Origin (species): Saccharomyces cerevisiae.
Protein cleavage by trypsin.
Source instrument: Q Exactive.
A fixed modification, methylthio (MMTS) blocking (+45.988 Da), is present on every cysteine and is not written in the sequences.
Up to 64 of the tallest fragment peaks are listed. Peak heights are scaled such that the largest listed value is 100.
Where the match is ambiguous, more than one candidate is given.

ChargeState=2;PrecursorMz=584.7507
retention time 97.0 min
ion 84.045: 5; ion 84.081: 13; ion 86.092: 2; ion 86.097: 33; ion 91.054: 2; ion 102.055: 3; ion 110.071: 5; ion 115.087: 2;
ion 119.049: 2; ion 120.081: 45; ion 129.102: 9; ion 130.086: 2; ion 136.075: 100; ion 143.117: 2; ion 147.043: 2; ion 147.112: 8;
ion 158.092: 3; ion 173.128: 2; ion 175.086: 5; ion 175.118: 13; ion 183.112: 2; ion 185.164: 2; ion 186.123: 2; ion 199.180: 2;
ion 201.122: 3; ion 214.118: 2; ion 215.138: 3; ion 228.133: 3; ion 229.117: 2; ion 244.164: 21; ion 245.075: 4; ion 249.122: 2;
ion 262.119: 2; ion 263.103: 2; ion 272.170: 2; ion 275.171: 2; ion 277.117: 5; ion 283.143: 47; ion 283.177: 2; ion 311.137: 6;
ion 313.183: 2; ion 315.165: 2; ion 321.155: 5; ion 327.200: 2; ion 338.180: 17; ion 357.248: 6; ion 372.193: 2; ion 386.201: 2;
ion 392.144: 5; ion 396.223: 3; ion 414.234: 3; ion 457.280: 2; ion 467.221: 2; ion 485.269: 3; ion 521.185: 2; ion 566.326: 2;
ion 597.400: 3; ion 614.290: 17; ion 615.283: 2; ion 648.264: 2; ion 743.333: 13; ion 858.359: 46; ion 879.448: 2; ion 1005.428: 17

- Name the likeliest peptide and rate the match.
  YFDEFEYR
Reliability: firm
Other candidates: none

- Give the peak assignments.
  y1 +R (175.118) | y2 +Y (338.180) | y3 +E (467.221) | y4 +F (614.290) | y5 +E (743.333) | y6 +D (858.359) | y7 +F (1005.428) | b2 +YF (311.137) | y1-NH3 (158.092) | y2-NH3 (321.155) | a2 (283.143) | DE internal (245.075) | EF-CO internal (249.122) | FD internal (263.103) | EF internal (277.117) | FDE internal (392.144) | DEFE internal (521.185) | Imm-E-H2O (84.045) | Imm-E (102.055) | Imm-F (120.081) | Imm-Y (136.075)

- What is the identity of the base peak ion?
  Ion Imm-Y is the peak at m/z 136.075: the immonium ion of tyrosine.